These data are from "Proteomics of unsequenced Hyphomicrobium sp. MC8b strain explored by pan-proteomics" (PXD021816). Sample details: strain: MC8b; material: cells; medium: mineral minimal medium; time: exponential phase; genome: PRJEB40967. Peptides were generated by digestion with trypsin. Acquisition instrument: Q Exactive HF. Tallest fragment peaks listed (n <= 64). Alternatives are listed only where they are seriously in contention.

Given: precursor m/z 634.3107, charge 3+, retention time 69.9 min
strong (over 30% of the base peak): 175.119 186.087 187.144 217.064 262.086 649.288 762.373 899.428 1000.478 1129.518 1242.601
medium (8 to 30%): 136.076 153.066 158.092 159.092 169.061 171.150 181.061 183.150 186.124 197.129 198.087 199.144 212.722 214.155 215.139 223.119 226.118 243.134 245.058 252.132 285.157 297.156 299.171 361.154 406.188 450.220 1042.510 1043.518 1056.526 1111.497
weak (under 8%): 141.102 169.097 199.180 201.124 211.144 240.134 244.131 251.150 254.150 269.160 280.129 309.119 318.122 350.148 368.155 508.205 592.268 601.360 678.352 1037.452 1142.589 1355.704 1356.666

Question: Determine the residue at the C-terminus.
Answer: R = arginine.

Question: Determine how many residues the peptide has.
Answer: 16 residues.

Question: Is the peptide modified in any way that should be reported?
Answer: Yes, the following: oxidation on M1 and carbamidomethylation on C15.

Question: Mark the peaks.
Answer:
m/z 649.288: y5
m/z 762.373: y6
m/z 186.087: GQ internal
m/z 262.086: b2
m/z 175.119: y1
m/z 1000.478: y8
m/z 1129.518: y9
m/z 1242.601: y10
m/z 899.428: y7
m/z 361.154: b3
m/z 198.087: b2-CH4SO
m/z 245.058: b2-NH3
m/z 299.171: GQI internal
m/z 297.156: b3-CH4SO
m/z 450.220: y7^2+
m/z 215.139: LE-CO internal
m/z 406.188: y3
m/z 285.157: VGQ internal
m/z 159.092: imm W
m/z 158.092: y1-NH3
m/z 243.134: LE internal
m/z 251.150: HL internal
m/z 592.268: y4
m/z 318.122: y2-NH3
m/z 368.155: ETH internal
m/z 350.148: ETH-H2O internal
m/z 678.352: y11^2+

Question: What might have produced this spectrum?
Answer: M[Oxidation]NVGQILETHLGWAC[Carbamidomethyl]R [confident]

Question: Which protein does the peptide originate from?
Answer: DNA-directed RNA polymerase subunit beta (rpoB, A0A1I7NCW8, Hyphomicrobium facile), residues 1128 to 1143; the same sequence is also encoded elsewhere (other genes: 1).

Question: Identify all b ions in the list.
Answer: b2 and b3.